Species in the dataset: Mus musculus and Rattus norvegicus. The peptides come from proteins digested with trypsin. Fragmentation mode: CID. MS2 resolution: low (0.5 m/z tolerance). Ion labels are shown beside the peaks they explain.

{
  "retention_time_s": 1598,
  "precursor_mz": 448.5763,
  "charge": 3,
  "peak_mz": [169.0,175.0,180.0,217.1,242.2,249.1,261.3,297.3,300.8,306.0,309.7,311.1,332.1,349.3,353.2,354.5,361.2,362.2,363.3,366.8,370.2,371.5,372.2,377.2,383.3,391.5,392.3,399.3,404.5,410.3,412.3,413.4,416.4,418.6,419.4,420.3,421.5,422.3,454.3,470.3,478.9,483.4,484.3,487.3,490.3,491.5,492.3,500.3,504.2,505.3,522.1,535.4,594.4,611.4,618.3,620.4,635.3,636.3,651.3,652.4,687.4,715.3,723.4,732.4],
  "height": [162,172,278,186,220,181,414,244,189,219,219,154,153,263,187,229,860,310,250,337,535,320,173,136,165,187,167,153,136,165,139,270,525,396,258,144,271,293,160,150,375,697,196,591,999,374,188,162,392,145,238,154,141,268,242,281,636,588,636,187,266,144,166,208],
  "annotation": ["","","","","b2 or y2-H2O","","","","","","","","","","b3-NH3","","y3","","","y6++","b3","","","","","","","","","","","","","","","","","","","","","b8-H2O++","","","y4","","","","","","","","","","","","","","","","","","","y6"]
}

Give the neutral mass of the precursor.
M = (m/z − 1.00728) × 3 = 1342.707 Da.

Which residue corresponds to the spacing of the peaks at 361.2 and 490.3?
The gap equals 129.1 and corresponds to glutamate (E), which has a residue mass of 129.0.

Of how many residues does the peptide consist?
Residues: 11.

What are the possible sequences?
- QIQNQLEETLK - good

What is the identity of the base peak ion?
m/z 490.3 is labelled y4, which refers to the last 4 residues (ETLK), charge 1+.

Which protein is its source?
BAR/IMD domain-containing adapter protein 2 (Baiap2, Q8BKX1, Mus musculus), residues 85 to 95.